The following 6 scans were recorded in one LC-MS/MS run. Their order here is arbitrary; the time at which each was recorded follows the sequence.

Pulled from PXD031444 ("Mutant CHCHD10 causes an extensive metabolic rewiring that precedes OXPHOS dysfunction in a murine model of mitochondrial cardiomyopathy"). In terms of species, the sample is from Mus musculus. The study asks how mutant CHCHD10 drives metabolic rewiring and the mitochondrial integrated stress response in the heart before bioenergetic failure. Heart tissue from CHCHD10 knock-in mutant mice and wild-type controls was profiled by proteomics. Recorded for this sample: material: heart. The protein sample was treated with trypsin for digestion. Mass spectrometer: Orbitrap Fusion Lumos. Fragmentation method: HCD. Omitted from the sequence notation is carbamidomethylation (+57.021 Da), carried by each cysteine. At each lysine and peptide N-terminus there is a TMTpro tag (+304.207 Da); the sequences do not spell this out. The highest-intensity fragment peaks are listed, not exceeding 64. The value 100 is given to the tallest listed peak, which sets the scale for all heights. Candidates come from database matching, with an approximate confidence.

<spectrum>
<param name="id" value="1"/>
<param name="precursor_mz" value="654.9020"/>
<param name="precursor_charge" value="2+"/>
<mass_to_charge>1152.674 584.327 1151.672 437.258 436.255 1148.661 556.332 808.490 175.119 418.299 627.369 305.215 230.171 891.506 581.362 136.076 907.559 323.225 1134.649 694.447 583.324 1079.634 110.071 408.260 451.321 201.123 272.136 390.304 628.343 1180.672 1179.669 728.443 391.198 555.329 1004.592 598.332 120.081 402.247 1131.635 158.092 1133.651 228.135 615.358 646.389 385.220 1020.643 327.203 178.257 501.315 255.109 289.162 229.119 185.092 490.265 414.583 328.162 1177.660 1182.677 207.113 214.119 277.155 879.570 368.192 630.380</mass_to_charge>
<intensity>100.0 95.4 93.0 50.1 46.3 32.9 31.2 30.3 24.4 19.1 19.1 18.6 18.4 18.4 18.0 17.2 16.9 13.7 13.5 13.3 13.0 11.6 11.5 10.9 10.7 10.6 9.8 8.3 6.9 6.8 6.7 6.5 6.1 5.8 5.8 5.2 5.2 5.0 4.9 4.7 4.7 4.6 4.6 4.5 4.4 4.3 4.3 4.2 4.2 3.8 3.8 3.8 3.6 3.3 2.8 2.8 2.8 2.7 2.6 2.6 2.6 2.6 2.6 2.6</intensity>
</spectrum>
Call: LYLNVLNR (99%)
Marked peaks:
mz,ion
136.076,imm Y
158.092,y1-NH3
175.119,y1
272.136,y2-NH3
289.162,y2
305.215,intact tag
327.203,int(LNV)
385.220,y3-NH3
390.304,a1
391.198,int(YLN)
402.247,y3
418.299,b1
490.265,int(YLNV)
501.315,y4
581.362,b2
598.332,y5-NH3
615.358,y5
646.389,p-NH3(2+)
694.447,b3
728.443,y6
808.490,b4
891.506,y7
907.559,b5
1020.643,b6
Recorded at 69.3 min

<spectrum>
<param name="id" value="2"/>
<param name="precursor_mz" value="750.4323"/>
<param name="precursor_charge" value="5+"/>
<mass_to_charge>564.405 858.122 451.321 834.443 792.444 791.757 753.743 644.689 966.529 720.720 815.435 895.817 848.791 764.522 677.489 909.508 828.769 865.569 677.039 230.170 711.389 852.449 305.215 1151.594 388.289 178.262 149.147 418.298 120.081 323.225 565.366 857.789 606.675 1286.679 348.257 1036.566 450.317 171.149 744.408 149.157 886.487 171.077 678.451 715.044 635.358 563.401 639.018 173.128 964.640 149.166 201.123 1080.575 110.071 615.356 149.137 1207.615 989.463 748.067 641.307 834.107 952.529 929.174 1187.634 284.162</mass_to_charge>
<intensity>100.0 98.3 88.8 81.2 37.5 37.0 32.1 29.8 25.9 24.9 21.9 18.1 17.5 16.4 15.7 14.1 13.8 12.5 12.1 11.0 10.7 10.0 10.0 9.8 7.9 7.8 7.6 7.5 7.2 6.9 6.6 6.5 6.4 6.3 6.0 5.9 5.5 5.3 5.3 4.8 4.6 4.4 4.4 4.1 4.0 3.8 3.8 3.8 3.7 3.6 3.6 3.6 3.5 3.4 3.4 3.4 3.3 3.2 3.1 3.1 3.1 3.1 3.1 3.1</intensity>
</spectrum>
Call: LFLNEDDKPHNPMVNAGAIVVTSLIK (99%)
Marked peaks:
mz,ion
110.071,imm H
120.081,imm F
173.128,int(VT-CO)
201.123,int(VT)
305.215,intact tag
418.298,b1
451.321,y1
564.405,y2
565.366,b2
606.675,b10(3+)
644.689,b11(3+)
677.039,b12(3+)
677.489,y3
678.451,b3
720.720,b13(3+)
753.743,b14(3+)
764.522,y4
791.757,b15(3+)
792.444,b8(2+)
815.435,b16(3+)
834.443,b17(3+)
858.122,b18(3+)
865.569,y5
895.817,b19(3+)
909.508,b10(2+)
964.640,y6
966.529,b11(2+)
1036.566,b6
1080.575,b13(2+)
1151.594,b7
1286.679,b18(2+)
Recorded at 104.5 min

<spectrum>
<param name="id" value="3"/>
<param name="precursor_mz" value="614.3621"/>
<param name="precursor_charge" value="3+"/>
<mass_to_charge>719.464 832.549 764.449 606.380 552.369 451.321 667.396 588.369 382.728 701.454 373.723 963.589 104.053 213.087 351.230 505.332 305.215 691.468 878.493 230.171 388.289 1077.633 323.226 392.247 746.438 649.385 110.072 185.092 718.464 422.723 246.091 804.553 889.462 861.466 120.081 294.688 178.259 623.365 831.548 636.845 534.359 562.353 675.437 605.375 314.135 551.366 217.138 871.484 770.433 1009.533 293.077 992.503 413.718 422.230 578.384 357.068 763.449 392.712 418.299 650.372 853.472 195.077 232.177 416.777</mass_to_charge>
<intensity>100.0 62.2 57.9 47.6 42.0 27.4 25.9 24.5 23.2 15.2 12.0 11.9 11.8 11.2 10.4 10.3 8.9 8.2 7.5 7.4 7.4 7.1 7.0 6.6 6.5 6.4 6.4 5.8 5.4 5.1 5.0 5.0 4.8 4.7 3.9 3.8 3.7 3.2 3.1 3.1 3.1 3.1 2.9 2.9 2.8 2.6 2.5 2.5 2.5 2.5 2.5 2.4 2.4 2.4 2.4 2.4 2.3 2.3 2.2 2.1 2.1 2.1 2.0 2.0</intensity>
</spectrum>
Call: SLTLLMNPDTK (99%)
Marked peaks:
mz,ion
104.053,imm M
185.092,int(PD-CO)
213.087,int(PD)
246.091,int(MN)
305.215,intact tag
314.135,int(PDT)
373.723,y4-H2O(2+)
382.728,y4(2+)
392.247,b1
451.321,y1
505.332,b2
534.359,y2-H2O
552.369,y2
578.384,a3
588.369,b3-H2O
606.380,b3
649.385,y3-H2O
650.372,y3-NH3
667.396,y3
691.468,a4
701.454,b4-H2O
719.464,b4
746.438,y4-H2O
764.449,y4
804.553,a5
832.549,b5
861.466,y5-NH3
878.493,y5
963.589,b6
992.503,y6-NH3
1009.533,y6
1077.633,b7
Recorded at 75.5 min

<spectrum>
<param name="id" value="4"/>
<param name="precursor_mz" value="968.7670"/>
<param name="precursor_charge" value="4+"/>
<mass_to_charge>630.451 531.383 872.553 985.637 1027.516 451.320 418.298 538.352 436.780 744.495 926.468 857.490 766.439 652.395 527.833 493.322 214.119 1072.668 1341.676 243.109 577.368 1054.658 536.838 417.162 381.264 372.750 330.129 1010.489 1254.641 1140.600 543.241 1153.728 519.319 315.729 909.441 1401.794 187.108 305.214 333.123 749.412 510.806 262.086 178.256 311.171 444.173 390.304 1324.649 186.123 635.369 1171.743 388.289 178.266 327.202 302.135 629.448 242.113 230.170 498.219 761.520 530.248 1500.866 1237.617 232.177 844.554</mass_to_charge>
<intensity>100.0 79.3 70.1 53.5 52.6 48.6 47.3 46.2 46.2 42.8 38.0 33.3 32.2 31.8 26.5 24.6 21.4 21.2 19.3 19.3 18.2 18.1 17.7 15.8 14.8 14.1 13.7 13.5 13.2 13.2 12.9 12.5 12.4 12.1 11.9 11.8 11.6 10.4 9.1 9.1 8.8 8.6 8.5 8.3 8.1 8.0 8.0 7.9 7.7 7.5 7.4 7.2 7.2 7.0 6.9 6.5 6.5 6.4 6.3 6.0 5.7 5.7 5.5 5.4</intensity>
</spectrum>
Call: ILVNQLSVDDVNVLTCATGTLSNLTCNNSK (99%)
Marked peaks:
mz,ion
186.123,int(VN-CO)
187.108,int(SV)
214.119,int(VN)
243.109,int(NQ)
262.086,int(TC)
302.135,int(SVD)
305.214,intact tag
327.202,int(LVN)
330.129,int(VDD)
333.123,int(TCA)
390.304,a1
417.162,int(SVDD)
418.298,b1
444.173,int(DDVN)
451.320,y1
531.383,b2
538.352,y2
630.451,b3
635.369,y3-NH3
652.395,y3
744.495,b4
749.412,y4-NH3
766.439,y4
844.554,a5
872.553,b5
909.441,y5-NH3
926.468,y5
985.637,b6
1010.489,y6-NH3
1027.516,y6
1054.658,b7-H2O
1072.668,b7
1140.600,y7
1153.728,b8-H2O
1171.743,b8
1237.617,y8-NH3
1254.641,y8
1324.649,y9-NH3
1341.676,y9
1401.794,b10
1500.866,b11
Recorded at 116.3 min

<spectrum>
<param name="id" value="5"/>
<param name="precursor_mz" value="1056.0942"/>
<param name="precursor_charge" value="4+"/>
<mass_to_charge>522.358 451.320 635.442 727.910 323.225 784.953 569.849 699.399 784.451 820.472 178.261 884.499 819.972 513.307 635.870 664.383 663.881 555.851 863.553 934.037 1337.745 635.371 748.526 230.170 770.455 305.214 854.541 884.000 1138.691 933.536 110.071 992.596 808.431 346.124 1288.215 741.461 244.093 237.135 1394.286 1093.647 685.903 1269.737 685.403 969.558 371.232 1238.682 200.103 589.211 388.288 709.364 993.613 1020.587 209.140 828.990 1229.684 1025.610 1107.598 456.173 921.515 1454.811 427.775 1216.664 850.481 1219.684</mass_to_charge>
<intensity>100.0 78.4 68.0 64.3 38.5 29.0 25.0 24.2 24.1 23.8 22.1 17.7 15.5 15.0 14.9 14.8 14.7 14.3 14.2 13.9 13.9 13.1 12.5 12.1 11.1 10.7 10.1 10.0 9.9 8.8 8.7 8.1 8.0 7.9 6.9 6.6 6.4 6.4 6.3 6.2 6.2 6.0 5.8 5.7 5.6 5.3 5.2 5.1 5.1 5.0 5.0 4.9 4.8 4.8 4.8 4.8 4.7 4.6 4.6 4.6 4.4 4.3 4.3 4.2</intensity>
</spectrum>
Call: HVTVIGGGLMGAGIAQVAAATGHTVVLVDQTEDILAK (99%)
Marked peaks:
mz,ion
110.071,imm H
200.103,int(AQ)
244.093,int(DQ)
305.214,intact tag
346.124,int(TED)
371.232,b4(2+)
427.775,b5(2+)
451.320,y1
513.307,b8(2+)
522.358,y2
569.849,b9(2+)
635.371,b10(2+)
635.442,y3
635.870,b10(2+) isotope
663.881,b11(2+)
664.383,b11(2+) isotope
699.399,b12(2+)
727.910,b13(2+)
741.461,b4
748.526,y4
784.451,b14(2+)
784.953,b14(2+) isotope
819.972,b15(2+)
820.472,b15(2+) isotope
854.541,b5
863.553,y5
884.000,b16(2+)
884.499,b16(2+) isotope
933.536,b17(2+)
934.037,b17(2+) isotope
992.596,y6
1025.610,b8
1093.647,y7
1138.691,b9
1219.684,y21-NH3(2+)
1269.737,b10
1454.811,b13
Recorded at 111.5 min

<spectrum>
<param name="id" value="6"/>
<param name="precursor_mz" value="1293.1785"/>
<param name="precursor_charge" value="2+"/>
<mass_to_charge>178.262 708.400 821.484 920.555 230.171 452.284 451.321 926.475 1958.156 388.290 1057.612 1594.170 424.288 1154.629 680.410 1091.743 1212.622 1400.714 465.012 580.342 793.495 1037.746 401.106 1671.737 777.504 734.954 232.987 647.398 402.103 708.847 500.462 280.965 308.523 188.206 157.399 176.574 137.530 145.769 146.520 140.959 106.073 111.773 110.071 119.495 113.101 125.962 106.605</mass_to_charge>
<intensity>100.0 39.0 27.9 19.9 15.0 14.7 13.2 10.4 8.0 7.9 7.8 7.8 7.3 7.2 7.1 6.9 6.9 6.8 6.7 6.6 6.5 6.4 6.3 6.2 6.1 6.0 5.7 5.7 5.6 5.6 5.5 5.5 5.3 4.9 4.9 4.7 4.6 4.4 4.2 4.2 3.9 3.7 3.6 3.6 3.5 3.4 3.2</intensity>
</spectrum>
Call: FQQLVHQMTELCWEK (99%)
Marked peaks:
mz,ion
110.071,imm H
424.288,a1
451.321,y1
452.284,b1
580.342,b2
680.410,a3
708.400,b3
793.495,a4
821.484,b4
920.555,b5
926.475,y4
1057.612,b6
Recorded at 100.6 min